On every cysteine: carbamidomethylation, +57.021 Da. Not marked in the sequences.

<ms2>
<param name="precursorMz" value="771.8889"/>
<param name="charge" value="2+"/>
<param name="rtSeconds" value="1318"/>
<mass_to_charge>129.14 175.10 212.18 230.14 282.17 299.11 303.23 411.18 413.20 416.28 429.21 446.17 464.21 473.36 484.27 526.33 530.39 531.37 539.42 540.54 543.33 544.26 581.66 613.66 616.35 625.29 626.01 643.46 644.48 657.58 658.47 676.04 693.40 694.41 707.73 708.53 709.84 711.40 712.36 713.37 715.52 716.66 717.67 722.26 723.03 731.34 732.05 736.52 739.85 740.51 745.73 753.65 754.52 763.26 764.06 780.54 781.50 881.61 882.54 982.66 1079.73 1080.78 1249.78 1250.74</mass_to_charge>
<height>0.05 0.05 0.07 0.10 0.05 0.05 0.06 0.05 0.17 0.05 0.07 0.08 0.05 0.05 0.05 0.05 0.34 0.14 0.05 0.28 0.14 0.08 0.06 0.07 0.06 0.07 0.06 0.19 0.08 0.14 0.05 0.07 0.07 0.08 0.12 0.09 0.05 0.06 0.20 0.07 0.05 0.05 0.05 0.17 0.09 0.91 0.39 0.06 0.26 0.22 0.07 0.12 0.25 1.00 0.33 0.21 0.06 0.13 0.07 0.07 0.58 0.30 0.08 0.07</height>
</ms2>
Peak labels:
ion	m/z
y1	175.10
y3	303.23
y4	416.28
y5	473.36
y6	530.39
y7	643.46
y8	780.54
y9	881.61
y10	982.66
y11	1079.73
y11++	540.54
y13++	657.58
b2	230.14
b4	464.21
b2-H2O	212.18
b4-H2O	446.17
b5-H2O	543.33
parent-H2O++	763.26
y6 iso1	531.37
y8 iso1	781.50
y11 iso1	1080.78
Likeliest peptide: QTSM(ox)PTTHIGGLAGR
P(correct): 99%
Precursor error: +0.8 ppm
Bond coverage: 11 of 14
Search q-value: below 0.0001
Protein: Transmembrane protein (TGME49_236890, S8G4Q4)
Location: 89-103
Species: Toxoplasma gondii
Precursor neutral mass: 1541.763 Da

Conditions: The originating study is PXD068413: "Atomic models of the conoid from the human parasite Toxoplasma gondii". The specimen is from Toxoplasma gondii. Proteins were digested with trypsin. The instrument was Orbitrap Eclipse. Expect fragment mass errors of up to 0.5 m/z.